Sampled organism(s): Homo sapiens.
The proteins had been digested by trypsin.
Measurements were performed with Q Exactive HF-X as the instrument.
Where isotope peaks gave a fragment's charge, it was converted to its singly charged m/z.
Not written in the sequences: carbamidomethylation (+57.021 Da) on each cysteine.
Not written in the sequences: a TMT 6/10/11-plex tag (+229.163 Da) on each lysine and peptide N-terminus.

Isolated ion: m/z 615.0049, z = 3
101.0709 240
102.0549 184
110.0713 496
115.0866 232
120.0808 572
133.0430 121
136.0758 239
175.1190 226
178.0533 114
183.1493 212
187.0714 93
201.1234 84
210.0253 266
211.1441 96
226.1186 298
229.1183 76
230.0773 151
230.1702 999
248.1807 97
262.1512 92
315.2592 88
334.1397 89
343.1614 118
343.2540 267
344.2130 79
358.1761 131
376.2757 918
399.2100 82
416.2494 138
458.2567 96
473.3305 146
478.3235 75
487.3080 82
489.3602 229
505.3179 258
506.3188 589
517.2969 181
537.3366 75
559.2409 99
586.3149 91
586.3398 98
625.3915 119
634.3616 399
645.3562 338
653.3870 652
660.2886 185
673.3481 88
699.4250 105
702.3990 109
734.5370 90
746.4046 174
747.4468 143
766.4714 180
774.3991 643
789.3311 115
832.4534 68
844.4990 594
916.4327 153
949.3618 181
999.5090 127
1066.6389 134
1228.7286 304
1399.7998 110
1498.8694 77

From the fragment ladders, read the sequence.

The precursor has m/z 615.0049 and charge 3+, which gives a neutral mass of 1841.993 Da.

The y ladder begins at 19.018 (water plus a proton) and is read from the C-terminus:
y1 376.2757: +357.2579 = K(+229.16)
y2 505.3179: +129.0422 = E
y3 634.3616: +129.0437 = E
y4 747.4468: +113.0852 = L/I
y5 844.4990: +97.0522 = P
What is left from the last y ion to MH+: 998.50 = an unread stretch

b ions: N-terminus first, starting mass one proton (1.007):
b1 416.2494: +415.2421 = W with the terminal +229.16
b2 517.2969: +101.0475 = T
b3 645.3562: +128.0593 = Q
b4 774.3991: +129.0429 = E
b6 999.5090: +225.1099 = maybe P + Q; order not shown

Result: WTQE[gap 225.1099]PLEEK, incomplete where a mass is shown. Leu and Ile weigh the same, so both are written L.

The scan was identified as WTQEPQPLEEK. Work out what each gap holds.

PQ weighs 225.111, for the gap of 225.1099.
The peptide's calculated mass is 1841.993 Da.

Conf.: 99%
Fragment annotation: 101.0709: imm. Q, 102.0549: imm. E, 230.1702: cleaved tag, 376.2757: y1, 416.2494: b1, 487.3080: y2-H2O, 505.3179: y2, 517.2969: b2, 634.3616: y3, 645.3562: b3, 746.4046: a4, 747.4468: y4, 774.3991: b4, 844.4990: y5, 999.5090: b6